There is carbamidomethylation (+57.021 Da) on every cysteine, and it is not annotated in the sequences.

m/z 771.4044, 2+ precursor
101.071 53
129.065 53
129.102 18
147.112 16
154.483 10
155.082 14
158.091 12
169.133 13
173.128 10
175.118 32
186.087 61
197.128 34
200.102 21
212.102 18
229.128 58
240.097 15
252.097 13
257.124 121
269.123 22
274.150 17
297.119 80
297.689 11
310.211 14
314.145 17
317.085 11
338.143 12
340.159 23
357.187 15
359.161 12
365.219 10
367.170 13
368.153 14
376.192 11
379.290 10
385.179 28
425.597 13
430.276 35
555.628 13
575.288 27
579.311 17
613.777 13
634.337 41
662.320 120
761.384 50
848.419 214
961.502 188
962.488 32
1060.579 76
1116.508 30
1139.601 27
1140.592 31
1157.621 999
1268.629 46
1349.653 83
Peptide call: GAGAQPVLSVSAQNSR
Reliability: 99%
Mods: none
Theoretical neutral mass: 1540.7958 Da
Explained intensity: 79%
Bonds covered: 12 of 15
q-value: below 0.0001
Protein's organism: Mus musculus
Stretches of unproven order: G1-A2, A12-Q13, N14-S15
Peak annotations:
101.071 53 a2
129.065 53 b2
129.102 18 unassigned
147.112 16 unassigned
154.483 10 unassigned
155.082 14 unassigned
158.091 12 a3
169.133 13 int(PV-CO)
173.128 10 unassigned
175.118 32 y1
186.087 61 b3
197.128 34 int(PV)
200.102 21 int(AQ)
212.102 18 unassigned
229.128 58 a4
240.097 15 unassigned
252.097 13 unassigned
257.124 121 b4
269.123 22 unassigned
274.150 17 unassigned
297.119 80 unassigned
297.689 11 unassigned
310.211 14 int(PVL)
314.145 17 int(AQN)
317.085 11 unassigned
338.143 12 unassigned
340.159 23 unassigned
357.187 15 a5
359.161 12 unassigned
365.219 10 unassigned
367.170 13 b5-H2O
368.153 14 b5-NH3
376.192 11 y3
379.290 10 unassigned
385.179 28 b5
425.597 13 unassigned
430.276 35 unassigned
555.628 13 unassigned
575.288 27 y5
579.311 17 y11++
613.777 13 unassigned
634.337 41 y12-H2O++
662.320 120 y6
761.384 50 y7
848.419 214 y8
961.502 188 y9
962.488 32 unassigned
1060.579 76 y10
1116.508 30 unassigned
1139.601 27 unassigned
1140.592 31 y11-NH3
1157.621 999 y11
1268.629 46 unassigned
1349.653 83 unassigned

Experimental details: Taxon: Mus musculus. Sample conditions: material: heart. Cleavage enzyme: trypsin. The mass spectrometer was Q Exactive.